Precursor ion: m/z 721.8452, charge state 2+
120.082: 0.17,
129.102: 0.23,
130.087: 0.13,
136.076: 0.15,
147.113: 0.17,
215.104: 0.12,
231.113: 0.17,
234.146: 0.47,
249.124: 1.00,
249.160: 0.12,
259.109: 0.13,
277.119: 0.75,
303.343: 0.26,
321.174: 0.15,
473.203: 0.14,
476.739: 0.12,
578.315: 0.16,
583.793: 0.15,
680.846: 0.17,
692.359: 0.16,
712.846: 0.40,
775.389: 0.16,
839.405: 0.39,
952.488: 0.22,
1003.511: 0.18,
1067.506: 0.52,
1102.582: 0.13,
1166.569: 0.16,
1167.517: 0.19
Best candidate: EFVDLM[Oxidation]NSKESK - 99%
PTMs: oxidation on M6
Elemental formula: C61H99N15O23S
Intensity explained: 76%
Precursor neutral mass: 1441.676 Da
Stretches of unproven order: E1-F2, L5-M6, S8-E10
Assignments: 120.082 [imm(F)], 129.102 [y1-H2O], 130.087 [y1-NH3], 147.113 [y1], 215.104 [int. VD], 234.146 [y2], 249.124 [a2], 259.109 [b2-H2O], 277.119 [b2], 473.203 [b4-H2O], 476.739 [y8²⁺], 578.315 [y5], 583.793 [y10²⁺], 692.359 [y6], 712.846 [p-H2O²⁺], 952.488 [y8], 1003.511 [y9-CH4SO], 1067.506 [y9], 1102.582 [y10-CH4SO], 1166.569 [y10]

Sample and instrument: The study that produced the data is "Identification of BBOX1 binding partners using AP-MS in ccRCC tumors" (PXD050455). The material is from Homo sapiens. Conditions of this sample: material: cell-derived xenograft tumor; extract: HA-agarose immunoprecipitate, tryptic digest. The digesting enzyme was trypsin. MS instrument: Q Exactive HF | fragmentation: HCD.